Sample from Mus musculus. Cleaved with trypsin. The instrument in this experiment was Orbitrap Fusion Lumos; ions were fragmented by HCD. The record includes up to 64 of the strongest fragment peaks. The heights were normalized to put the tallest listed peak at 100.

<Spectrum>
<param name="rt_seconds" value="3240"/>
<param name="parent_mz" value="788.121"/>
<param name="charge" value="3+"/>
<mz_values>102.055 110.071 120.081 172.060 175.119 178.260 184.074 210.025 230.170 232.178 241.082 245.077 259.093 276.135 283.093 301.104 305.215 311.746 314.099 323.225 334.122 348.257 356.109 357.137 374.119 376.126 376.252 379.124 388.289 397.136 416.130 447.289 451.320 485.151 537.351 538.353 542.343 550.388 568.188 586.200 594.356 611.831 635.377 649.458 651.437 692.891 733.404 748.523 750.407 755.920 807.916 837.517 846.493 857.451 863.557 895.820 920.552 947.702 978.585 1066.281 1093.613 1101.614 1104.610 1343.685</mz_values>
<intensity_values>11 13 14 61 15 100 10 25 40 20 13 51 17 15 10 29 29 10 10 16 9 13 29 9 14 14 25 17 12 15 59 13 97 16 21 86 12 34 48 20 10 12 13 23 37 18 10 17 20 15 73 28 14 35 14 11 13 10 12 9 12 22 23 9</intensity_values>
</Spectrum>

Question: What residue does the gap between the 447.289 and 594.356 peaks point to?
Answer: The gap is 147.067, which matches phenylalanine (F), residue mass 147.068.

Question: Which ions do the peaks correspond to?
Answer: {"451.320": "y1", "550.388": "y2", "649.458": "y3", "748.523": "y4", "863.557": "y5", "978.585": "y6", "1093.613": "y7", "376.252": "b1", "447.289": "b2", "594.356": "b3", "542.343": "b5^2+", "635.377": "b7^2+", "692.891": "b8^2+", "750.407": "b9^2+", "807.916": "b10^2+", "857.451": "b11^2+", "348.257": "a1", "276.135": "int(AFG)", "120.081": "immonium F", "305.215": "whole tag"}

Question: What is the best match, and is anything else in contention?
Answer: (tmtpro)-AAFGK(tmtpro)ADDDDVVVK(tmtpro) (99%)

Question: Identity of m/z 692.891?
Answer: The m/z 692.891 peak is b8^2+, meaning the first 8 residues (AAFGKADD), charge 2+.

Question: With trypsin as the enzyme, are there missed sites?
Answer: 1, located after K5.

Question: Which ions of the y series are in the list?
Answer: y1, y2, y3, y4, y5, y6 and y7.

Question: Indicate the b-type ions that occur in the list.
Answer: b1, b2, b3, b5, b7, b8, b9, b10 and b11.